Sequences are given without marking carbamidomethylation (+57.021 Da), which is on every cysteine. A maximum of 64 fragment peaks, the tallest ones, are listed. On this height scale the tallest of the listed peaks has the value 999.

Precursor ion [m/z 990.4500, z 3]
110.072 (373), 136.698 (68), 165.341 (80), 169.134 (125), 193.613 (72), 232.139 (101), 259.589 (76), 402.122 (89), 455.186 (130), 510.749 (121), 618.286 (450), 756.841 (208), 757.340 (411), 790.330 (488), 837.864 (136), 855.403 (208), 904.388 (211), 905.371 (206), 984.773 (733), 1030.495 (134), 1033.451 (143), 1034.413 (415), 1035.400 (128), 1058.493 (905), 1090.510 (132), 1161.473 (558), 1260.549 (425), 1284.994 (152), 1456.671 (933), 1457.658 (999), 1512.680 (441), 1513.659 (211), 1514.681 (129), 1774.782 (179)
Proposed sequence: FPDREENAVHSTEPVVQENGDEAGEGR isolated at M+1 (fairly high)
Modifications: none; Molecular formula: C122H186N38O49; Intensity explained: 57%; Backbone bonds with an ion: 8 of 26; Species: Homo sapiens; Residues the ladder does not order: F1-V9, H10-E13, P14-V15, Q17-E18, G20-D21, E22-E25, G26-R27
Identified fragments:
* 110.07 = immonium H
* 232.14 = y2
* 455.19 = internal HSTE
* 618.29 = y6
* 756.84 = b13²⁺
* 757.34 = b13²⁺ M+1
* 790.33 = y8
* 904.39 = y9
* 1030.50 = a9
* 1058.49 = b9
* 1161.47 = y11
* 1260.55 = y12
* 1456.67 = y14
* 1512.68 = b13

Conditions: The biological material was derived from Homo sapiens. Protein cleavage by trypsin. Peptides were fragmented with HCD.